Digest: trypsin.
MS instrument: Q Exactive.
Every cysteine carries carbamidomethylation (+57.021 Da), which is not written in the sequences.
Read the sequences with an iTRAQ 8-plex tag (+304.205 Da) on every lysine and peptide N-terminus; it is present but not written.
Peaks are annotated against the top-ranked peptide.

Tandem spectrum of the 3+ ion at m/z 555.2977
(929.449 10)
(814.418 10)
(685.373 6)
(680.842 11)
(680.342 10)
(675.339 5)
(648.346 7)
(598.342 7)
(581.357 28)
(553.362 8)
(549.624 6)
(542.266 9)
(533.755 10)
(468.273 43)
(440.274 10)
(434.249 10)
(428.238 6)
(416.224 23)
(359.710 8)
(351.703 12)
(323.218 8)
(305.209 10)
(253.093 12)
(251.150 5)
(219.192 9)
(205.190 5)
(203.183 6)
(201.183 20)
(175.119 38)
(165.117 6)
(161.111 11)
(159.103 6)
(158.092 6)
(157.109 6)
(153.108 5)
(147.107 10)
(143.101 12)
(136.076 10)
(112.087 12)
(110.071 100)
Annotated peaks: immonium H at 110.071, immonium R-17 at 112.087, immonium Y at 136.076, y1-18 at 157.109, y1-17 at 158.092, y1 at 175.119, internal LH at 251.150, internal HD at 253.093, whole tag at 305.209, y6^2 at 351.703, b3^2 at 359.710, y7^2 at 416.224, y3-17 at 428.238, a1 at 440.274, b1 at 468.273, y9-17^2 at 533.755, y9^2 at 542.266, prec-17^3 at 549.624, a2 at 553.362, b2 at 581.357, y5-17 at 598.342, y6-17 at 685.373, y7-17 at 814.418, y8-17 at 929.449
Best match: YLHDESGLNRR
Match confidence: 99%
Elemental formula: C64[13C]7H114N23[15N]O22 | Calculated monoisotopic mass: 1662.8745 Da | Precursor error: -1.9 ppm | Share of listed intensity explained: 73% | Cleavages seen: 6 of 10 | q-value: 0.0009